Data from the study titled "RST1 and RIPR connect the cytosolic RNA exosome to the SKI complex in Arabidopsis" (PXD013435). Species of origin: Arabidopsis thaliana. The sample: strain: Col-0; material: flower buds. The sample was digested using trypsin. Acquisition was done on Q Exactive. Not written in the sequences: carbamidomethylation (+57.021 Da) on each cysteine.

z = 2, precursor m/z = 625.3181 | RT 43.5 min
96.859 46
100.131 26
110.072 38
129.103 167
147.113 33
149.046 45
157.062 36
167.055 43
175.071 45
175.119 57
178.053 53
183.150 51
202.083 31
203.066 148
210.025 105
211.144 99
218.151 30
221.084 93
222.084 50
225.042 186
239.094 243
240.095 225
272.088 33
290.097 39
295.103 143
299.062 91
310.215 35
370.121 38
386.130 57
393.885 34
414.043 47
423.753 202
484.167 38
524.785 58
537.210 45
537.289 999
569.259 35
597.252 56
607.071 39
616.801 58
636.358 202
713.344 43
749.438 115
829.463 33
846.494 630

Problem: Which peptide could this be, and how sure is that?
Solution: SDSNPLVPQHR (very high, 99%)

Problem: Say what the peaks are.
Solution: 175.119 (y1+ +R) | 537.289 (y4+ +PQH) | 636.358 (y5+ +V) | 749.438 (y6+ +L) | 846.494 (y7+ +P) | 423.753 (y7++) | 203.066 (b2+ +SD) | 290.097 (b3+ +S) | 713.344 (b7+) | 829.463 (y7-NH3+) | 272.088 (b3-H2O+) | 386.130 (b4-H2O+) | 484.167 (b5-NH3+) | 597.252 (b6-NH3+) | 175.071 (a2+) | 616.801 (prec-NH3++) | 183.150 (int(PL-CO)) | 202.083 (int(SN)) | 211.144 (int(PL)) | 110.072 (immonium H)

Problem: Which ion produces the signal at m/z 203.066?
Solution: The ion observed at m/z 203.066 is b2+. It represents the first 2 residues (SD), charge 1+.

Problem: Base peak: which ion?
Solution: The peak at m/z 537.289 belongs to y4+, i.e. the last 4 residues (PQHR), charge 1+.